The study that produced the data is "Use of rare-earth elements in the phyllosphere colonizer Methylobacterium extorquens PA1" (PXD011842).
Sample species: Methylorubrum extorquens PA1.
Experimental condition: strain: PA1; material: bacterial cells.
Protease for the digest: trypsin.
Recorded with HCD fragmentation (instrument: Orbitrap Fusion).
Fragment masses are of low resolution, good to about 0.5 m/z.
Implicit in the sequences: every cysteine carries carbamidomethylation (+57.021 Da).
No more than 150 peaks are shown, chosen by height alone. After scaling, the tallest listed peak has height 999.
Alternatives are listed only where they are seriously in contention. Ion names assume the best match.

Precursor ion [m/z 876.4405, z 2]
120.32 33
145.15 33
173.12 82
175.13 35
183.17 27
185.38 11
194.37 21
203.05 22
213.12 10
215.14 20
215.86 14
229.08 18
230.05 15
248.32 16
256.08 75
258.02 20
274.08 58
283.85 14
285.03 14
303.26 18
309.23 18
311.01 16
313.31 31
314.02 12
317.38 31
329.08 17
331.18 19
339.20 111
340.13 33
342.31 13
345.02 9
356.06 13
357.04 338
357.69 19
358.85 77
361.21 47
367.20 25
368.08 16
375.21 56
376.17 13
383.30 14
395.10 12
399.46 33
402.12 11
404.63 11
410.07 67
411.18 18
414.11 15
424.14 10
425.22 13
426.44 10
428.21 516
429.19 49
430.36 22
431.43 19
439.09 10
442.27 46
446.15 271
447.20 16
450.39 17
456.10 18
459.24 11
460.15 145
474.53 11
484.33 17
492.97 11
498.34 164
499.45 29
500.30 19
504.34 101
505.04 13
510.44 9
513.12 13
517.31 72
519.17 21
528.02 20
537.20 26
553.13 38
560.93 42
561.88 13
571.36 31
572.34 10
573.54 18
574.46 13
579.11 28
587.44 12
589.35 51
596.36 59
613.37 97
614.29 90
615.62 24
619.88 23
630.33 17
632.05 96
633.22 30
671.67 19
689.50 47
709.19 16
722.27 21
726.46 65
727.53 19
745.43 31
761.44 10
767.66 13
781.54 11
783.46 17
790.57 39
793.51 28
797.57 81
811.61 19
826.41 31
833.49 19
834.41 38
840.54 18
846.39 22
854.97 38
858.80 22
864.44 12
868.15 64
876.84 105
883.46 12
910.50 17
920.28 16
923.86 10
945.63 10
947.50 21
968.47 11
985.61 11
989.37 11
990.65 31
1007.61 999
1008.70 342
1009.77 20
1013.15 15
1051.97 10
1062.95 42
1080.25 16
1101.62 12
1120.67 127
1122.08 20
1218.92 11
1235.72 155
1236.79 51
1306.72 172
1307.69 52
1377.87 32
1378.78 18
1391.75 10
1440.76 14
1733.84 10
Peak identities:
* 175.13 = y1
* 361.21 = y2
* 498.34 = y3
* 613.37 = y4
* 726.46 = y5
* 797.57 = y6
* 1007.61 = y8
* 504.34 = y8²⁺
* 1120.67 = y9
* 560.93 = y9²⁺
* 1235.72 = y10
* 1306.72 = y11
* 1377.87 = y12
* 689.50 = y12²⁺
* 790.57 = y14²⁺
* 173.12 = b1
* 274.08 = b2
* 375.21 = b3
* 446.15 = b4
* 517.31 = b5
* 745.43 = b7
* 596.36 = y4-NH3
* 990.65 = y8-NH3
* 256.08 = b2-H2O
* 428.21 = b4-H2O
* 145.15 = a1
* 376.17 = b3 isotope
* 447.20 = b4 isotope
* 499.45 = y3 isotope
* 727.53 = y5 isotope
* 1008.70 = y8 isotope
* 1307.69 = y11 isotope
* 1378.78 = y12 isotope
ID: [+43.0058]-ETTAADIPLAIDHWR - fairly confident
Calculated monoisotopic mass: 1750.8638 Da
Bond coverage: 13 of 14
Protein match: Aldehyde dehydrogenase (aldA, A0A1S1P1Q5)
Protein's organism: Methylorubrum extorquens
Precursor neutral mass: 1750.866 Da
Order taken from the database: P8-L9